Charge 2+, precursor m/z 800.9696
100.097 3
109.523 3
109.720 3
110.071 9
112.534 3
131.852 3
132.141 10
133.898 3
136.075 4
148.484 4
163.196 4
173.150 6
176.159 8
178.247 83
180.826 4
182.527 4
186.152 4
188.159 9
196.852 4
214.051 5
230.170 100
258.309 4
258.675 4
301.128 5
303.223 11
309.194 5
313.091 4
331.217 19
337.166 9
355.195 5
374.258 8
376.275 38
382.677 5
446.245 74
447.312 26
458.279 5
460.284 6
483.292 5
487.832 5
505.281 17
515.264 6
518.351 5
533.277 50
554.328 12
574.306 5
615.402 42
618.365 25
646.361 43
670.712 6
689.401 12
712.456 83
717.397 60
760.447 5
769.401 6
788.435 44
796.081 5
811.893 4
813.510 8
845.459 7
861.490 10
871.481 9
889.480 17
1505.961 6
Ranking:
1. [TMT6plex]-TDSLAATPPAAK[TMT6plex] - 99%
Calculated mass: 1599.9238 Da; Share of listed intensity explained: 69%; Backbone bonds with an ion: 11 of 11; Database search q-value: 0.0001; From protein: Insulin receptor substrate 2 (IRS2, Q9Y4H2); Protein's organism: Homo sapiens; Observed mass: 1599.925 Da; Residues whose order the peaks leave open: none
Annotation: [(376.275, "y(1)"), (447.312, "y(2)"), (518.351, "y(3)"), (615.402, "y(4)"), (712.456, "y(5)"), (813.510, "y(6)"), (331.217, "b(1)"), (446.245, "b(2)"), (533.277, "b(3)"), (646.361, "b(4)"), (717.397, "b(5)"), (788.435, "b(6)"), (889.480, "b(7)"), (515.264, "b(3)-H2O"), (303.223, "a(1)"), (505.281, "a(3)"), (618.365, "a(4)"), (689.401, "a(5)"), (861.490, "a(7)"), (230.170, "whole tag")]

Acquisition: The material is from Homo sapiens. Sample conditions: material: secretome (cell culture supernatant). Enzyme used for proteolysis: trypsin. Measured on Q Exactive.